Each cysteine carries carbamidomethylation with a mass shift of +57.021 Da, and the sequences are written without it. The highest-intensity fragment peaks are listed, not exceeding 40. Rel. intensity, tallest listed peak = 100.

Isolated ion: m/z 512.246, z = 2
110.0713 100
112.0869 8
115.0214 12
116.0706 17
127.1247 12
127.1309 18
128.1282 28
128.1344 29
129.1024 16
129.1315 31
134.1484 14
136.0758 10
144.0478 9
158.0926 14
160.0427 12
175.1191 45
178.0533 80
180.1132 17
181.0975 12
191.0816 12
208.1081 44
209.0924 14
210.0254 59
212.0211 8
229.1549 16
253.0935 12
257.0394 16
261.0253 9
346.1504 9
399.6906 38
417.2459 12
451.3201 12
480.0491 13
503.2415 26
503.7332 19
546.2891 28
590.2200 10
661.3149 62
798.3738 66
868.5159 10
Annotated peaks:
y(1) 175.1191
y(3) 417.2459
y(4) 546.2891
y(5) 661.3149
y(6) 798.3738
y(6)^2+ 399.6906
y(1)-NH3 158.0926
b(2)-H2O 208.1081
b(2)-NH3 209.0924
b(3)-NH3 346.1504
b(5)-NH3 590.2200
p-H2O^2+ 503.2415
p-NH3^2+ 503.7332
internal-HD 253.0935
Imm-H 110.0713
Imm-R-NH3 112.0869
Assignment: QPHDELER [0.99]
Modified residues: none
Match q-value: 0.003
Protein: Endosomal/lysosomal proton channel TMEM175 (Tmem175, Q9CXY1)
Protein's organism: Mus musculus

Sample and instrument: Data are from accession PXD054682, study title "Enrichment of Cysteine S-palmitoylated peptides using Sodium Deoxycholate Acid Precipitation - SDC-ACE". Organisms in this study: Acyrthosiphon pisum and Mus musculus. Sample conditions: material: tissue membrane protein fraction (pooled TMT mix of six tissues); tmt channels: kidney, heart, brain, liver, brown adipose tissue, white adipose tissue (2 replicates each), tissue mixture; extract: SDC-ACE enriched de-palmitoylated peptides; method: TMTpro labelling, high pH RP fractionation, Orbitrap Exploris 480, HCD; fraction: high pH fraction 03. Proteins were subjected to digestion with trypsin. These are HCD spectra.